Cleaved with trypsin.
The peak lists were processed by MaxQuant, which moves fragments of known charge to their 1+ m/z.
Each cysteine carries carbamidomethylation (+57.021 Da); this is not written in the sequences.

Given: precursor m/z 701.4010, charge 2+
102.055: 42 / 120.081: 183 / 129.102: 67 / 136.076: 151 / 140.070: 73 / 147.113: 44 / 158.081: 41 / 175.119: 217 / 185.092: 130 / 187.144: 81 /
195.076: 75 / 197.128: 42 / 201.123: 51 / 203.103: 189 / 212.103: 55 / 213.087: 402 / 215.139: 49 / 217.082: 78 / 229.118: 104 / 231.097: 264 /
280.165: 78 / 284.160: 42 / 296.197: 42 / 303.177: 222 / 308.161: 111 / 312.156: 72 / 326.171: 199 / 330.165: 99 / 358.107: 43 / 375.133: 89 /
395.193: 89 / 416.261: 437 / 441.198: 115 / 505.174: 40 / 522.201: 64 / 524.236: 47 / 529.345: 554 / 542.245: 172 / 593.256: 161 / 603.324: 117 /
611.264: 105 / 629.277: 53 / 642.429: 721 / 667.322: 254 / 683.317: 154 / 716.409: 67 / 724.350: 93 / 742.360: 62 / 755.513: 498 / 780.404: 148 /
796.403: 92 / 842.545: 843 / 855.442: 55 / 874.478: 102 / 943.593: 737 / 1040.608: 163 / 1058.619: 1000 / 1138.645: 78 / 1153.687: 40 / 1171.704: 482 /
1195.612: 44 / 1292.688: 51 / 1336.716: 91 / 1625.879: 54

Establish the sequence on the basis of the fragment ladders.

Precursor record: m/z 701.4010 | charge 2+ | neutral mass 1400.787 Da.

Take water plus a proton (19.018) as the start and read the y series from the C-terminus:
y1 175.119: +156.101 = R
y2 303.177: +128.058 = Q
y3 416.261: +113.084 = L/I
y4 529.345: +113.084 = L/I
y5 642.429: +113.084 = L/I
y6 755.513: +113.084 = L/I
y7 842.545: +87.032 = S
y8 943.593: +101.048 = T
y9 1058.619: +115.026 = D
y10 1171.704: +113.085 = L/I
Taking the last y ion from MH+ leaves 230.09 = a gap that may be E + T, or M + V (this step gives no order)

Combined: [gap 230.09]LDTSLLLLQR. These steps give only the mass of each gap. L is written for L/I.

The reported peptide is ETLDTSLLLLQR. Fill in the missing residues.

ET weighs 230.090, for the gap of 230.09.
Total: 1400.787 Da calculated, 1400.787 Da from the precursor.

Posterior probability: 0.99
Peak annotations: 175.119: y(1)+ +R, 303.177: y(2)+ +Q, 416.261: y(3)+ +L, 529.345: y(4)+ +L, 642.429: y(5)+ +L, 755.513: y(6)+ +L, 842.545: y(7)+ +S, 943.593: y(8)+ +T, 1058.619: y(9)+ +D, 1171.704: y(10)+ +L, 231.097: b(2)+ +ET, 1040.608: y(9)-H2O+, 1153.687: y(10)-H2O+, 213.087: b(2)-H2O+, 326.171: b(3)-H2O+, 441.198: b(4)-H2O+, 542.245: b(5)-H2O+, 629.277: b(6)-H2O+, 742.360: b(7)-H2O+, 855.442: b(8)-H2O+, 102.055: a(1)+, 203.103: a(2)+, 187.144: internal-TL-CO, 197.128: internal-TL-H2O, 201.123: internal-SL, 215.139: internal-TL, 217.082: internal-DT, 229.118: internal-LD, 312.156: internal-TLD-H2O, 330.165: internal-TLD